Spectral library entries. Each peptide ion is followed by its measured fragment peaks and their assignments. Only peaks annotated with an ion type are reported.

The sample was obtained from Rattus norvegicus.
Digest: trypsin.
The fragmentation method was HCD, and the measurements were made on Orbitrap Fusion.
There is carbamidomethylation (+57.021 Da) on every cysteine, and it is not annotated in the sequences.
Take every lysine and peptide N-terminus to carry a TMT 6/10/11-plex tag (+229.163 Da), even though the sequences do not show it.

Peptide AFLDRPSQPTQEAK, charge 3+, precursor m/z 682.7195
120.081 6 Imm-F
230.170 100 tag ion
273.212 8 a(1)
301.207 17 b(1)
376.277 41 y(1)
447.313 23 y(2)
448.276 20 b(2)
561.360 8 b(3)
576.356 9 y(3)
676.388 20 b(4)
685.884 6 y(10)++
815.461 17 b(5)-NH3
902.516 10 y(6)
P(correct): 99%